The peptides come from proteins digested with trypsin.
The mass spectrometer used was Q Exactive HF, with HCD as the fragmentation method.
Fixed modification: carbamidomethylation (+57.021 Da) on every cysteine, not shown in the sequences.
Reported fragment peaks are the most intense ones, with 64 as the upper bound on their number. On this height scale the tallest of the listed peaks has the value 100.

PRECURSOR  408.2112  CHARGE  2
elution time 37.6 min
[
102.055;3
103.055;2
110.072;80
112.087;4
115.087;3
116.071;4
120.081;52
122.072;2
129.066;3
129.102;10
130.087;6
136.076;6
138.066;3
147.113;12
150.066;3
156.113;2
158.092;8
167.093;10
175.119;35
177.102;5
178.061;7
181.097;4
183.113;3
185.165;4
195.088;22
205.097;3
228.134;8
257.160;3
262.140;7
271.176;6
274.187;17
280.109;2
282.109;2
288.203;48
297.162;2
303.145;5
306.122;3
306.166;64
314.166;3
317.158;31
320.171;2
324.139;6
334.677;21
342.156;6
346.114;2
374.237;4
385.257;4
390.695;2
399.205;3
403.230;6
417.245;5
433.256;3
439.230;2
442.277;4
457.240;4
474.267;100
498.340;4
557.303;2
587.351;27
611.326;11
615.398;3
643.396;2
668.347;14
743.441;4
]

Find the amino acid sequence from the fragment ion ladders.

The precursor at m/z 408.2112 with charge 2+ has a neutral mass of 814.408 Da.

We read the y series from the C-terminus, starting from water plus a proton (19.018):
y1 175.119: +156.101 = R
y2 288.203: +113.084 = L/I
y3 417.245: +129.042 = E
y4 474.267: +57.022 = G
y5 611.326: +137.059 = H
y6 668.347: +57.021 = G
Taking the last y ion from MH+ leaves 147.07 = F

b ladder as read from the N-terminus, with a proton (1.007) as the base:
b2 205.097: +204.090 = a gap that fits F + G (order open)
b3 342.156: +137.059 = H

matched_peptide = FGHGELR; calculated_mass = 814.409 Da. The steps do not tell L from I, so the letters chosen there are not shown by the ladders.

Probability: 99%
Fragment ions:
175.12: y1
288.20: y2
417.25: y3
474.27: y4
611.33: y5
306.17: y5++
668.35: y6
334.68: y6++
205.10: b2
342.16: b3
158.09: y1-NH3
271.18: y2-NH3
457.24: y4-NH3
297.16: y5-H2O++
177.10: a2
399.21: prec-H2O++
167.09: internal-GH-CO
195.09: internal-GH
102.06: Imm-E
110.07: Imm-H
112.09: Imm-R-NH3
120.08: Imm-F